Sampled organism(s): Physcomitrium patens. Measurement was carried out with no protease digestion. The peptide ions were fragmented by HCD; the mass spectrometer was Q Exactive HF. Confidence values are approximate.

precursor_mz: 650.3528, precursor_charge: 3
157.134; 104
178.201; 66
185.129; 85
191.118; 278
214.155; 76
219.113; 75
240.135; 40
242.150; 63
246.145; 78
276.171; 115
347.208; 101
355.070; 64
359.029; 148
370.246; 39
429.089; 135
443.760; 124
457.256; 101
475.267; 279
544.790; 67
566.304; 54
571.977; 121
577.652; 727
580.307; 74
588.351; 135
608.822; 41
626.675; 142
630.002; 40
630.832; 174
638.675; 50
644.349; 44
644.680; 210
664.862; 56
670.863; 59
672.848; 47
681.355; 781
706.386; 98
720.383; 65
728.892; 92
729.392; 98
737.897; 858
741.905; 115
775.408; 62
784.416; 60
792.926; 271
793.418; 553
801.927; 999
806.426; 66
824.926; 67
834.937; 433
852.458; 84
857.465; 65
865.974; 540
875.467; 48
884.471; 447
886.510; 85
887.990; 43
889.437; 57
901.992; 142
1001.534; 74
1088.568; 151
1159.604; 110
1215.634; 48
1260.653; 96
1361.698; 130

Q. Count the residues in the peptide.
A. It contains 17 residues.

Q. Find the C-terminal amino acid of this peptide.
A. Q = glutamine.

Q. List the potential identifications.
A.
- AFKQITTASDNLRKEVQ (prob. 99%)

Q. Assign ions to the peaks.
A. 246.145 -> y2; 886.510 -> y7; 443.760 -> y7(2+); 1001.534 -> y8; 1088.568 -> y9; 544.790 -> y9(2+); 1159.604 -> y10; 580.307 -> y10(2+); 1260.653 -> y11; 630.832 -> y11(2+); 1361.698 -> y12; 681.355 -> y12(2+); 737.897 -> y13(2+); 801.927 -> y14(2+); 865.974 -> y15(2+); 577.652 -> y15(3+); 626.675 -> y16(3+); 219.113 -> b2; 347.208 -> b3; 475.267 -> b4; 588.351 -> b5; 852.458 -> b15(2+); 901.992 -> b16(2+); 672.848 -> y12-17(2+); 728.892 -> y13-18(2+); 792.926 -> y14-18(2+); 793.418 -> y14-17(2+); 857.465 -> y15-17(2+); 457.256 -> b4-18; 191.118 -> a2; 644.349 -> parent-18(3+); 644.680 -> parent-17(3+); 214.155 -> internal QI-28; 242.150 -> internal QI; 276.171 -> internal FK; 370.246 -> internal KQI; 729.392 -> y13-18(2+) iso1